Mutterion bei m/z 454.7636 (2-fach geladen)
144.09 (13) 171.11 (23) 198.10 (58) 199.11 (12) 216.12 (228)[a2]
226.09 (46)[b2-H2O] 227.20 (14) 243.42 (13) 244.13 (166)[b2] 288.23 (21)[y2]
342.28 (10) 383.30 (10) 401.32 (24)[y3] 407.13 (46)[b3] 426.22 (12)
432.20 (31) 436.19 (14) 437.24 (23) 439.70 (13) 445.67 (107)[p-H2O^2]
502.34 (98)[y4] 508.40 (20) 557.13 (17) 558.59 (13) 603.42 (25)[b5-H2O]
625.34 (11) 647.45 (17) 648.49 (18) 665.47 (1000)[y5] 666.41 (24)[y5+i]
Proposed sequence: [Carbamidomethyl]-SVYTIIR
Match probability: 70%
Alternatives: other (30%)
Measured neutral mass: 907.513 Da

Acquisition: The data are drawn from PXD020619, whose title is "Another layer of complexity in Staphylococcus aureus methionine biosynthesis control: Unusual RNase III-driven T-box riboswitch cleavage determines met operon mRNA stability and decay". The sample analysed here came from Staphylococcus aureus subsp. aureus str. Newman. The sample: strain: Newman; material: cells; medium: chemically defined medium without methionine; treatment: methionine addition after methionine deprivation; dose: 10 mM methionine; time: 240 min after methionine addition; method: Orbitrap Elite, label-free. The sample was digested using trypsin. The data were collected using CID fragmentation. Fragment tolerance: 0.5 m/z.